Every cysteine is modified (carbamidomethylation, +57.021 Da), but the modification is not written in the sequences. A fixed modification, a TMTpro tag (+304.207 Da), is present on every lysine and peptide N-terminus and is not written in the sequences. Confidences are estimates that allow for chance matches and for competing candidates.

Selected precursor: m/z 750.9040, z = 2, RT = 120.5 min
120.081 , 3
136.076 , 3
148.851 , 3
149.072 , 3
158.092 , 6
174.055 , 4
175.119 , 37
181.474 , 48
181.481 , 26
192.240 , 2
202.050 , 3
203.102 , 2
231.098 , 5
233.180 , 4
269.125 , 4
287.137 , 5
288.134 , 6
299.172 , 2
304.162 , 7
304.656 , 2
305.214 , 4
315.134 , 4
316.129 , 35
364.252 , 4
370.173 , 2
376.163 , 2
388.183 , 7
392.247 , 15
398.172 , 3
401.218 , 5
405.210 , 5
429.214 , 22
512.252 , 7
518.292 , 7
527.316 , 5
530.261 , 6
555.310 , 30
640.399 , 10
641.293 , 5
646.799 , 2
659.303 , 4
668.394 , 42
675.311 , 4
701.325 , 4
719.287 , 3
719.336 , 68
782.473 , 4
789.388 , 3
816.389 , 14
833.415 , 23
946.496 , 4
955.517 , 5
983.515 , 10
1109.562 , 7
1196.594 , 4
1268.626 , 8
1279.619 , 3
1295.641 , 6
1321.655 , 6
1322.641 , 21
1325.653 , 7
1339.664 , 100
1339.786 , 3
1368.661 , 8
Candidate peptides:
  SYLPW(diox)LTER, highly likely
Modified residues: dioxidation on W5 | Elemental formula: C63[13C]7H106N14[15N]2O20 | Matched intensity: 55% | Bond coverage: 7 of 8 | Measured neutral mass: 1499.793 Da
Explained peaks: Y immonium = 136.076; y1-NH3 = 158.092; y1 = 175.119; int(TE-CO) = 203.102; int(TE) = 231.098; y2-NH3 = 287.137; int(PW(diox)-CO) = 288.134; y2 = 304.162; whole tag = 305.214; int(PW(diox)) = 316.129; a1 = 364.252; y3-NH3 = 388.183; b1 = 392.247; y3 = 405.210; int(LPW(diox)) = 429.214; y4 = 518.292; a2 = 527.316; int(PW(diox)LT) = 530.261; b2 = 555.310; a3 = 640.399; int(PW(diox)LTE) = 659.303; b3 = 668.394; y5-NH3 = 719.336; y6-NH3 = 816.389; y6 = 833.415; y7 = 946.496; a5 = 955.517; b5 = 983.515; y8 = 1109.562

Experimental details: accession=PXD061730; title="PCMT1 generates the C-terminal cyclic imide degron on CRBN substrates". The study covers Homo sapiens and Mus musculus. Sample details: run type: fraction series; material: hippocampus; tmt channels: wild type and Crbn knockout mice (4 each); fraction: 4. Cleavage enzyme: trypsin. Spectra were recorded on Orbitrap Eclipse using HCD fragmentation.